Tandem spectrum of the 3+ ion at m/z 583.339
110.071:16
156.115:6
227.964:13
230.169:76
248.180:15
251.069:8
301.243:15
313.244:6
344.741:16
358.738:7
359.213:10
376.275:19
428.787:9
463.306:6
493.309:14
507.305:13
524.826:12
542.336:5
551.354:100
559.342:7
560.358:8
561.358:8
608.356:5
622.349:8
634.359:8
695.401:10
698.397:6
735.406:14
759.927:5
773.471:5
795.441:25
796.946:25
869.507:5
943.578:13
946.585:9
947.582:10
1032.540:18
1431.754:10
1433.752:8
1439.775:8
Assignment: (+229.16)-EK(+229.16)PAETEEK(+229.16)
Est. probability: 99%
Monoisotopic mass: 1746.9972 Da | Backbone bonds with an ion: 6 of 8
Interpreted peaks: 230.169 [whole tag], 376.275 [y1], 1032.540 [y7], 735.406 [y4], 507.305 [b5++], 695.401 [y8++], 359.213 [b1], 622.349 [b7++], 634.359 [y3], 358.738 [b2++]

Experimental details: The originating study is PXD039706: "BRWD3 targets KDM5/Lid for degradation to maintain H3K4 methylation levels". Species sampled: Drosophila melanogaster. Experimental condition: material: embryos; time: 18-24 h after egg laying; extract: anti-HA immunoprecipitation; mixed conditions: BRWD3-HA IP and Oregon-R control IP, 3 replicates each. Digestion was done with trypsin. The instrument was Orbitrap Fusion, and the fragmentation method was HCD.